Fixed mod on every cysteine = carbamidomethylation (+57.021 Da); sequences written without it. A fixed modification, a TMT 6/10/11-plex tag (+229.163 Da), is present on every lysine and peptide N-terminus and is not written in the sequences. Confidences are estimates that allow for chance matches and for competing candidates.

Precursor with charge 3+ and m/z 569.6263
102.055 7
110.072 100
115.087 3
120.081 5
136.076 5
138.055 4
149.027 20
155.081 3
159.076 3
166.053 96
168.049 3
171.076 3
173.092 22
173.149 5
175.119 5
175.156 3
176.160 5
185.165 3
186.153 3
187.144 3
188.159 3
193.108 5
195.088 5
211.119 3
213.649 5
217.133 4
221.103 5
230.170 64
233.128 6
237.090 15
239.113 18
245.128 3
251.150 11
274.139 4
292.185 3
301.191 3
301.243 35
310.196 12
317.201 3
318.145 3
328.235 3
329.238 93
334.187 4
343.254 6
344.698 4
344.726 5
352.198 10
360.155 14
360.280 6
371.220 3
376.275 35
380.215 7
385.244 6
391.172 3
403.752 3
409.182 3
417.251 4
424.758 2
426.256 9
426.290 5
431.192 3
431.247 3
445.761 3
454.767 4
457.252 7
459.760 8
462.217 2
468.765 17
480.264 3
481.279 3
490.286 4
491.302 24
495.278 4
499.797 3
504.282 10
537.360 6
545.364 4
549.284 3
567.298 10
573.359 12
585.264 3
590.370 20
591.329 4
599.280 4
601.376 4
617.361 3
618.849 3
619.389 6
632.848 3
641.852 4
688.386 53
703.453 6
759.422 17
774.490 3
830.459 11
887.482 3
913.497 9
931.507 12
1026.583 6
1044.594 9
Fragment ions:
y1: 166.053
y2: 237.090
b1: 329.238
b2: 426.290
b3: 573.359
b4: 688.386
b5: 759.422
b6: 830.459
b7: 931.507
b8: 1044.594
b9 2+: 591.329
b10 2+: 641.852
y1-CH4SO: 102.055
y2-CH4SO: 173.092
y3-CH4SO: 274.139
y5-CH4SO: 462.217
y6-CH4SO: 599.280
b7-H2O: 913.497
b8-H2O: 1026.583
b10-H2O 2+: 632.848
a1: 301.243
a3: 545.364
HT-CO internal: 211.119
PF-CO internal: 217.133
HT-H2O internal: 221.103
HT internal: 239.113
PF internal: 245.128
LH internal: 251.150
TLH-H2O internal: 334.187
TLH internal: 352.198
PFD internal: 360.155
PFDA internal: 431.192
immonium H: 110.072
immonium F: 120.081
tag ion: 230.170
Candidate: VPFDAATLHTSTAM[Oxidation] 0.99
Error: +1.3 ppm; Bonds covered: 12 of 13; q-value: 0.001; Neutral mass: 1705.857 Da; Termini: one end was not made by the enzyme; Order not fixed by the main ion series: S11-T12

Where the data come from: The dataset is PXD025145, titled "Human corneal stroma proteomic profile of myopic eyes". The biological material was derived from Homo sapiens. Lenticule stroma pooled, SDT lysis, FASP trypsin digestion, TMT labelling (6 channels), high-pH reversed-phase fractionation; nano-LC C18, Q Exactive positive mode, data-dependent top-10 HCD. Conditions of this sample: run type: fraction series; material: corneal stroma tissue (surgical lenticule); clinical group: myopia; tmt channels: low myopia (3 pools) and high myopia (3 pools); fraction: fraction 8. Digestion: trypsin. Precursors were fragmented using HCD; instrument: Q Exactive.